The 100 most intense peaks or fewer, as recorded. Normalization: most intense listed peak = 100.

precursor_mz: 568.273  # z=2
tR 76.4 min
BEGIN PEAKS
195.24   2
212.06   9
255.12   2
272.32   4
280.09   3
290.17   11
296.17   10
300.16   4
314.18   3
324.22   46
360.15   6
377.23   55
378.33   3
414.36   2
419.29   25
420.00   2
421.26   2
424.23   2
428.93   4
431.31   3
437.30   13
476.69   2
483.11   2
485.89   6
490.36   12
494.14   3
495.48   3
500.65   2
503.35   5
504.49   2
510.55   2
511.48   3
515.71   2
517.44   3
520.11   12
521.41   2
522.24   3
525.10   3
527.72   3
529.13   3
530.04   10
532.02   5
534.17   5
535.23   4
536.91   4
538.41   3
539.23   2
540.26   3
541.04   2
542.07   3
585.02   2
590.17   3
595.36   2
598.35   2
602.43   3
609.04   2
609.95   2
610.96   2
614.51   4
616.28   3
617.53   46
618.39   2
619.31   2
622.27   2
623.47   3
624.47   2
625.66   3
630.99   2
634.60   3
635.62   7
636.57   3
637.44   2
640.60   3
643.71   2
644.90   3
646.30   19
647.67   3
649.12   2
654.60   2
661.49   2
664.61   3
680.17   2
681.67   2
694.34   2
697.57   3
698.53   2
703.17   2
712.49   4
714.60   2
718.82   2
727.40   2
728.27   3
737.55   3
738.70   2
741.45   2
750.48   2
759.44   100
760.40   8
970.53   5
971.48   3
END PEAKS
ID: DRSSAELPNF, secure, 99%
Mods: none; Monoisotopic mass: 1134.5306 Da; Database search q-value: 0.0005; Protein's organism: Schizosaccharomyces pombe; Stretches of unproven order: D1-A5, P8-N9
Explained peaks:
b2-NH3: 255.12
y3: 377.23
y3 13C: 378.33
y4: 490.36
y5: 619.31
b6: 646.30
b7-H2O: 741.45
b7: 759.44
b9: 970.53
b9 13C: 971.48

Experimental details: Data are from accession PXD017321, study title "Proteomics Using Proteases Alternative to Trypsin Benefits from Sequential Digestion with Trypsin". The sample is from Schizosaccharomyces pombe OY26. The study compares proteases alternative to trypsin (elastase, AspN, GluC, chymotrypsin, proteinase K), alone or in sequential digestion with trypsin, for protein identification and sequence coverage in fission yeast whole cell lysates. The runs deposited here are replicate digests of one lysate with AspN or GluC. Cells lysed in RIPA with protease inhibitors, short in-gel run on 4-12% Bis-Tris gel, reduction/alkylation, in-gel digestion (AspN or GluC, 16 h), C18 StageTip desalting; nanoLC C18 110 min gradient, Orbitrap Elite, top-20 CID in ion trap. Conditions of this sample: strain: oy26; material: whole cell lysate; extract: in-gel digest with AspN. Protein cleavage by Asp-N. The peptide ions were fragmented by CID; the mass spectrometer was LTQ Orbitrap Elite. The fragment scans are low resolution (about ±0.5 m/z).